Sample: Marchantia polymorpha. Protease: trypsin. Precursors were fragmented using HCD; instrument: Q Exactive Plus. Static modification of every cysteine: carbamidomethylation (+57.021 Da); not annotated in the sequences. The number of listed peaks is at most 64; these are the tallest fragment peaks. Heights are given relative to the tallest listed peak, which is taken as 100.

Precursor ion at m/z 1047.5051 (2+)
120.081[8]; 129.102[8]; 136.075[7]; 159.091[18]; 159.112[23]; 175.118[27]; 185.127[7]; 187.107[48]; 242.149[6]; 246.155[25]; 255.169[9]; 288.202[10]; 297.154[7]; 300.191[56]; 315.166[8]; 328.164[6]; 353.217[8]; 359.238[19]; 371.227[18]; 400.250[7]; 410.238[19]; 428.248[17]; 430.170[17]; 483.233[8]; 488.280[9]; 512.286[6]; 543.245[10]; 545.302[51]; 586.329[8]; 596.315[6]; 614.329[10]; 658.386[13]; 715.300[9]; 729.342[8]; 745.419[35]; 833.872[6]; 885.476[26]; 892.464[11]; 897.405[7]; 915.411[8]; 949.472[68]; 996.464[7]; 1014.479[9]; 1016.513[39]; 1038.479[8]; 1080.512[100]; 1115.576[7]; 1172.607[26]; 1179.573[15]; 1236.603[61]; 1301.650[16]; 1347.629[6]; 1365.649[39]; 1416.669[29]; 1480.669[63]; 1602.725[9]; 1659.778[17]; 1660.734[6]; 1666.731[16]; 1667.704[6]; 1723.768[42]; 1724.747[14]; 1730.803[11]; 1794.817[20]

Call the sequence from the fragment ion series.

Precursor (2+) at m/z 1047.5051: neutral mass 2092.996 Da.

y series, read from the C-terminus, beginning at water plus a proton (19.018):
y1 175.118: +156.100 = R
y2 246.155: +71.037 = A
y3 359.238: +113.083 = L/I
y4 488.280: +129.042 = E
y5 545.302: +57.022 = G
y6 658.386: +113.084 = L/I
y7 745.419: +87.033 = S
y9 949.472: +204.053 = tentatively G + M(+15.99), order unknown
y10 1080.512: +131.040 = M
y11 1179.573: +99.061 = V
y12 1236.603: +57.030 = G
y13 1365.649: +129.046 = E
y14 1480.669: +115.020 = D
y15 1666.731: +186.062 = W
y16 1723.768: +57.037 = G
y17 1794.817: +71.049 = A
Subtract the last y ion from the whole peptide (MH+): 299.19 = a gap that this step does not resolve

Stepping through the b ions from the N-terminus, beginning from a proton (1.007):
b2 187.107: +186.100 = tentatively S + V, order unknown
b3 300.191: +113.084 = L/I
b4 371.227: +71.036 = A
b5 428.248: +57.021 = G
b6 614.329: +186.081 = W
b ion 915.411: +301.082 = a gap that this step does not resolve
b ion 1014.479: +99.068 = V

The steps fix [gap 186.100]LAGWDEGVM[gap 204.053]SLGELAR, where a mass stands for residues that they leave open. Any L could be I.

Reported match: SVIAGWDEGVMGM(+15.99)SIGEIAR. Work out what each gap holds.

- SV: calculated 186.100, observed 186.100
- GM(+15.99): calculated 204.057, observed 204.053
Peptide mass: 2092.992 Da (calculated).

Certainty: 0.99
Fragment ions: y1 (175.12), y2 (246.16), y3 (359.24), y4 (488.28), y5 (545.30), y6 (658.39), y7 (745.42), y9 (949.47), y10 (1080.51), y11 (1179.57), y12 (1236.60), y13 (1365.65), y14 (1480.67), y15 (1666.73), y15++ (833.87), y16 (1723.77), y17 (1794.82), b2 (187.11), b3 (300.19), b4 (371.23), b5 (428.25), b6 (614.33), b9 (915.41), b10 (1014.48), y9-CH4SO (885.48), y10-CH4SO (1016.51), y11-CH4SO (1115.58), y12-CH4SO (1172.61), y13-CH4SO (1301.65), y13-H2O (1347.63), y14-CH4SO (1416.67), y16-CH4SO (1659.78), y17-CH4SO (1730.80), b4-H2O (353.22), b5-H2O (410.24), b6-H2O (596.32), b9-H2O (897.41), b10-H2O (996.46), a2 (159.11), a6 (586.33), internal-IA (185.13), internal-IAG (242.15), internal-AGWD (430.17), immonium W (159.09)